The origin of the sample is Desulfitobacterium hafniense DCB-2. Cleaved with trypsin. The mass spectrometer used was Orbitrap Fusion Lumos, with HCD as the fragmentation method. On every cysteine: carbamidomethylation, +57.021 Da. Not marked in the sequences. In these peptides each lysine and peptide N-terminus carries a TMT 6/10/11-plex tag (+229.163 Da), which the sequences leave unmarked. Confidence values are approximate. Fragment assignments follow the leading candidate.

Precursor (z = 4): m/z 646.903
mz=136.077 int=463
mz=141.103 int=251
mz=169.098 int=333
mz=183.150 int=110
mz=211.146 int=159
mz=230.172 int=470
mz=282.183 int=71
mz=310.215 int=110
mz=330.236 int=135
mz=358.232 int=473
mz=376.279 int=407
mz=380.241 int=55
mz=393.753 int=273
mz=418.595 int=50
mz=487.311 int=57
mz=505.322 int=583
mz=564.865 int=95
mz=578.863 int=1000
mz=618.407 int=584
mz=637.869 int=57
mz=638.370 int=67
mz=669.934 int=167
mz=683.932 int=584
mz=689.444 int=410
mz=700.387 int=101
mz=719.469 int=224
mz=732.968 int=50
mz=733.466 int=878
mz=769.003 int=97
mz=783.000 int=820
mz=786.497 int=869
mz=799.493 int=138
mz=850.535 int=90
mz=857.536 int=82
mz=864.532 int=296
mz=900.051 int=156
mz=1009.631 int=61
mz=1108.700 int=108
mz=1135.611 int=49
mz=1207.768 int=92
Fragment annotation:
376.279 y1 +K
505.322 y2 +E
618.407 y3 +L
689.444 y4 +A
786.497 y5 +P
393.753 y5^2
857.536 y6 +A
358.232 b1 +Q
700.387 b5
578.863 b7^2 +VK
683.932 b9^2 +PL
733.466 b10^2 +V
783.000 b11^2 +V
864.532 b12^2 +Y
900.051 b13^2 +A
487.311 y2-H2O
330.236 a1
141.103 int. AP-CO
169.098 int. AP
183.150 int. PL-CO
211.146 int. PL
282.183 int. PAL
310.215 int. PLV
799.493 int. PGSTVK
136.077 immonium Y
230.172 cleaved tag
Sequences that fit: {"QPGSTVKPLVVYAPALEK": "almost certain"}
Chemical formula: C112[13C]12H205N24[15N]3O31 | Calculated mass: 2583.5608 Da | Explained intensity: 89% | Bond coverage: 12 of 17 | Source protein: Penicillin-binding protein 1A (Dhaf_0235, B8G0N4) | Residues: 392-409